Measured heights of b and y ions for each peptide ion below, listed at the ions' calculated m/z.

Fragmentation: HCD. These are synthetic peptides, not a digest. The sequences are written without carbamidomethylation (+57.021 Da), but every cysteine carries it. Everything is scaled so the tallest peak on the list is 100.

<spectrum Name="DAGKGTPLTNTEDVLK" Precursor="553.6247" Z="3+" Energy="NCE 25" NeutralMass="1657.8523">
<x>818.425 314.158 919.473 740.394 704.383 530.257 421.224 603.335 736.901 460.240 187.071 565.309 841.441 147.113 627.310 474.292 370.701 528.770 260.197 359.265 352.695 409.716 955.484 1032.557 478.246 372.188 429.209 650.804</x>
<rel>100 91 86 77 67 59 38 37 27 25 22 19 19 15 14 13 12 10 9 8 7 6 5 4 2 1 1 1</rel>
<ann>"y7" "b7²⁺" "y8" "b8" "y6" "b6" "b9²⁺" "y5" "y14²⁺" "y8²⁺" "b2" "y10²⁺" "b9" "y1" "b7" "y4" "b8²⁺" "b11²⁺" "y2" "y3" "y6²⁺" "y7²⁺" "b10" "y9" "b10²⁺" "b4" "b5" "b13²⁺"</ann>
</spectrum>

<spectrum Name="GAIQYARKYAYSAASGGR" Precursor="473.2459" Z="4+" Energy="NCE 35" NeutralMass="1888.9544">
<x>376.194 447.231 289.162 175.119 242.150 518.268 605.300 429.228 129.066 188.601 232.140 760.884 224.119 370.208 550.278 760.410 824.913 561.806 587.973 679.352 722.373 768.363 458.238 604.309 839.401 888.505</x>
<rel>100 50 45 26 24 13 10 9 8 8 7 6 3 3 3 3 3 2 2 2 2 2 1 1 1 1</rel>
<ann>"y4" "y5" "y3" "y1" "b3" "y6" "y7" "b11³⁺" "b2" "y4²⁺" "y2" "y14²⁺" "y5²⁺" "b4" "y15³⁺" "b7" "y15²⁺" "b10²⁺" "y16³⁺" "y13²⁺" "b13²⁺" "y8" "b12³⁺" "b6" "y9" "b8"</ann>
</spectrum>

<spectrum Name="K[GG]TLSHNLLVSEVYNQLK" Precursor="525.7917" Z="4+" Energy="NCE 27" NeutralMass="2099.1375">
<x>665.362 511.293 560.827 502.298 454.751 764.430 668.865 604.343 333.184 1021.579 382.719 718.399 908.495 147.113 260.197 398.209 980.505 388.255 893.473 1120.647 490.756 681.368 586.325 596.832 795.411 799.930 1336.722</x>
<rel>100 51 41 38 27 26 25 19 15 10 9 9 8 7 6 6 6 5 4 4 2 2 1 1 1 1 1</rel>
<ann>"y5" "b8²⁺" "b9²⁺" "y4" "b7²⁺" "y6" "b11²⁺" "b10²⁺" "y5²⁺" "b8" "y6²⁺" "b12²⁺" "b7" "y1" "y2" "b6²⁺" "y8" "y3" "y7" "b9" "y8²⁺" "b5" "y15³⁺" "y10²⁺" "b6" "b13²⁺" "b11"</ann>
</spectrum>

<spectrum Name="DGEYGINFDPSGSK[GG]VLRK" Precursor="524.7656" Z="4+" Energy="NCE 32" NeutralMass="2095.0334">
<x>543.325 494.799 302.098 362.552 600.838 522.183 731.394 674.373 988.590 451.283 901.558 1085.643 173.056 147.113 635.267 303.214 416.298 515.366 749.310 422.772 465.162 757.504 816.447</x>
<rel>100 15 14 13 13 11 11 9 8 7 7 6 5 4 4 3 3 3 3 2 2 1 1</rel>
<ann>"y9²⁺" "y8²⁺" "b3" "y9³⁺" "y10²⁺" "b5" "y12²⁺" "y11²⁺" "y8" "y7²⁺" "y7" "y9" "b2" "y1" "b6" "y2" "y3" "y4" "b7" "y6²⁺" "b4" "y5" "y14²⁺"</ann>
</spectrum>

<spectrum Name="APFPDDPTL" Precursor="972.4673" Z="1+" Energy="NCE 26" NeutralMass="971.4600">
<x>657.309 643.272 804.377 330.202 316.166 901.430 528.245 841.373 445.229 169.097 413.218 740.325</x>
<rel>100 87 24 17 12 10 9 7 6 5 2 1</rel>
<ann>"y6" "b6" "y7" "y3" "b3" "y8" "b5" "b8" "y4" "b2" "b4" "b7"</ann>
</spectrum>

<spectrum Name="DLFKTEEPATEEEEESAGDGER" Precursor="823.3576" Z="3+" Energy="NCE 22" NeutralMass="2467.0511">
<x>533.231 691.301 863.415 604.269 820.343 803.329 949.386 889.386 361.183 1031.504 824.865 1078.428 476.210 760.344 695.822 932.902 1132.552 1207.471 1261.595 734.372 229.118 566.780 175.119 719.284 968.421 376.187 1390.637 631.301 480.737 1336.514 1519.680 304.162 504.282 516.256 539.718 996.931 475.197 668.760 867.850 410.675 932.372 1046.943 1054.445 1120.477 1437.561 1648.722</x>
<rel>100 67 64 50 44 32 32 23 19 19 18 18 17 16 14 13 11 11 11 10 9 9 8 8 8 7 7 6 5 5 5 4 4 4 4 4 3 3 3 2 2 2 2 2 2 1</rel>
<ann>"y5" "y7" "b7" "y6" "y8" "y15²⁺" "y9" "b15²⁺" "y3" "b9" "b14²⁺" "y10" "y4" "b13²⁺" "b12²⁺" "b16²⁺" "b10" "y11" "b11" "b6" "b2" "b10²⁺" "y1" "y13²⁺" "b17²⁺" "b3" "b12" "b11²⁺" "b8²⁺" "y12" "b13" "y2" "b4" "b9²⁺" "y10²⁺" "b18²⁺" "y9²⁺" "y12²⁺" "y16²⁺" "y8²⁺" "y17²⁺" "y19²⁺" "b19²⁺" "y20²⁺" "y13" "b14"</ann>
</spectrum>

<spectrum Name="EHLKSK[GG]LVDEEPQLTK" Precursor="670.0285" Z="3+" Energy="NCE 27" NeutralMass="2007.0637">
<x>959.468 586.356 871.488 1058.536 267.109 844.441 814.946 147.113 711.865 525.309 248.160 582.822 715.398 380.193 475.775 1171.620 361.245 824.420 750.899 880.963 707.383 647.344</x>
<rel>100 65 50 41 38 27 25 20 20 19 17 15 13 12 12 12 10 9 8 8 7 6</rel>
<ann>"y8" "y5" "y14²⁺" "y9" "b2" "y7" "y13²⁺" "y1" "b11²⁺" "b8²⁺" "y2" "b9²⁺" "y6" "b3" "b7²⁺" "y10" "y3" "b13²⁺" "y12²⁺" "b14²⁺" "y11²⁺" "b10²⁺"</ann>
</spectrum>